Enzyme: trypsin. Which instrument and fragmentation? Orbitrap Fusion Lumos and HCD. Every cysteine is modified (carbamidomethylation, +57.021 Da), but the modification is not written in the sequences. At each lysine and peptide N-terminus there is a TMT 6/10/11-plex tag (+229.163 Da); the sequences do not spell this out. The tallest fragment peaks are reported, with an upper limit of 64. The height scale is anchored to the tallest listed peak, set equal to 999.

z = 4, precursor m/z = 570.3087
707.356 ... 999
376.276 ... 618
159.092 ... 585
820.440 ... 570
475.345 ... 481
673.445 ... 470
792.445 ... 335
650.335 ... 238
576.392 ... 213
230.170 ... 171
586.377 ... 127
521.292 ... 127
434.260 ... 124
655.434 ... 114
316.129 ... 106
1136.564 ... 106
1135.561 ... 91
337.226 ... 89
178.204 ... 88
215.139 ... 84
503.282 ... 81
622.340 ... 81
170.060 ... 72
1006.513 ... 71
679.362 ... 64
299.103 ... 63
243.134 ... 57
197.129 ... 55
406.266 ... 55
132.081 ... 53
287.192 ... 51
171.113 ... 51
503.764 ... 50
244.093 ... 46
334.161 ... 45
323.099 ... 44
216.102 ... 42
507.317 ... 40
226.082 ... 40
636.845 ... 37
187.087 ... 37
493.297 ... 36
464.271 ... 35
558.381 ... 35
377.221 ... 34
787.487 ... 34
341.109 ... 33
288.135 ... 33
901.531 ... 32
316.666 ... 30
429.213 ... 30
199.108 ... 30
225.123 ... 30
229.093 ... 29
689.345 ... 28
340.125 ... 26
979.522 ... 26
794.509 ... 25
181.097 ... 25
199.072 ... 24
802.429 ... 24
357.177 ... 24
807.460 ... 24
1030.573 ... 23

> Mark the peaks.
376.276 y1 +K, 475.345 y2 +V, 576.392 y3 +T, 673.445 y4 +P, 337.226 y4(2+), 787.487 y5 +N, 901.531 y6 +N, 1030.573 y7 +E, 287.192 b1 +G, 434.260 b2 +F, 521.292 b3 +S, 650.335 b4 +E, 707.356 b5 +G, 820.440 b6 +L, 1006.513 b7 +W, 1135.561 b8 +E, 558.381 y3-18, 655.434 y4-18, 503.282 b3-18, 689.345 b5-18, 802.429 b6-18, 406.266 a2, 493.297 a3, 622.340 a4, 679.362 a5, 792.445 a6, 171.113 int(GL), 181.097 int(PT-18), 199.108 int(PT), 215.139 int(EI-28), 225.123 int(EI-18), 226.082 int(EN-18), 229.093 int(NN), 243.134 int(EI), 244.093 int(EN), 288.135 int(WE-28), 316.129 int(WE), 357.177 int(IEN), 429.213 int(LWE), 159.092 W immonium, 230.170 tag ion, 1136.564 b8 13C

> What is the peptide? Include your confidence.
GFSEGLWEIENNPTVK (0.99)

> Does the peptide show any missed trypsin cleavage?
No.

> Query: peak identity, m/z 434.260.
The peak at m/z 434.260 belongs to b2, i.e. the first 2 residues (GF), charge 1+.